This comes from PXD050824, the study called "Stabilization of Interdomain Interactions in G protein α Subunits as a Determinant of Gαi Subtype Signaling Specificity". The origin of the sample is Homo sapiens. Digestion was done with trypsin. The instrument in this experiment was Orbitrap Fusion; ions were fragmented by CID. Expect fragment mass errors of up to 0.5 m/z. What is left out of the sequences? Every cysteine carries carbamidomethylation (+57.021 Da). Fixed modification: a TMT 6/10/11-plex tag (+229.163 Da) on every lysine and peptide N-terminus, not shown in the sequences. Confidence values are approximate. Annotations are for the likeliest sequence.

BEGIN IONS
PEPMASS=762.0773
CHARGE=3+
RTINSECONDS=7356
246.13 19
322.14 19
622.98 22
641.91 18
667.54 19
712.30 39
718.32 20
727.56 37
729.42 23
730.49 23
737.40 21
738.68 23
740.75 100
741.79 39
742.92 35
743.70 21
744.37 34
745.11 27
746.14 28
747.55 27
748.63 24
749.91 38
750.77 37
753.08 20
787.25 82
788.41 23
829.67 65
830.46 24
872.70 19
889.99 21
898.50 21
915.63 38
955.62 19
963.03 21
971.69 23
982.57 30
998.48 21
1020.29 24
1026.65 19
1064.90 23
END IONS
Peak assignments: 246.13 [y2+ +AR]; 730.49 [y6+]; 787.25 [y7+ +G]; 915.63 [y8+ +Q]; 971.69 [y17++]; 749.91 [b11++]; 955.62 [b15++]; 1020.29 [b16++ +E]; 898.50 [y8-NH3+]; 740.75 [b11-H2O++]; 788.41 [y7+ M+1]
Best hit: IP[Oxidation]LSQEEITLQGHAFEAR
Confidence: 0.30
Also possible: none found